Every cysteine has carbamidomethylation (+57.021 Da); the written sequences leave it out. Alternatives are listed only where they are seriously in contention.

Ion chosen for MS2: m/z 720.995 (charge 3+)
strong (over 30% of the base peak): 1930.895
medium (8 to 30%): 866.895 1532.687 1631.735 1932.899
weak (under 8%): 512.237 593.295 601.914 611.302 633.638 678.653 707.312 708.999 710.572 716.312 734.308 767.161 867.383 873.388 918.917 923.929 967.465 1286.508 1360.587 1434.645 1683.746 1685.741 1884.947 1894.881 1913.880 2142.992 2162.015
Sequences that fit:
- ETPTTVTASQGTNHACAADTK 90%
Molecular formula: C86H141N27O36S; Monoisotopic mass: 2159.9753 Da; Share of listed intensity explained: 72%; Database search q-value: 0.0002; Protein: Uncharacterized protein (AM587_10004340, A0A0W8CW84); Measured neutral mass: 2159.963 Da; Specificity: one end was not made by the enzyme; Order not fixed by the main ion series: E1-T2, P3-T4, S9-N13, H14-K21
What each peak is: 512.237 (b5-H2O), 611.302 (b6-H2O), 707.312 (y14-H2O^2), 716.312 (y14^2), 866.895 (y17^2), 873.388 (y8), 1360.587 (y13), 1532.687 (y15), 1631.735 (y16), 1913.880 (y19-NH3), 1930.895 (y19)

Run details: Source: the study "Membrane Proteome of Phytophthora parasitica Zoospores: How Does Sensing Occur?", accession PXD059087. Sample source (organism): Phytophthora nicotianae. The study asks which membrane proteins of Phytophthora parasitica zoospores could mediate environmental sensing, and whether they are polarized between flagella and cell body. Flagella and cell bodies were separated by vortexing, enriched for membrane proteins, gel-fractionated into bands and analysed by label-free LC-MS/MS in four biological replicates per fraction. Experimental condition: material: zoospore cell body membrane fraction; time: zoospore stage; medium: V8 liquid medium, then 2% water agar for 7 days, zoospores released in water; extract: membrane-enriched (Mem-PER), SDS-PAGE gel band in-gel tryptic digest. Peptides were generated by digestion with trypsin. Spectrometer: timsTOF Pro.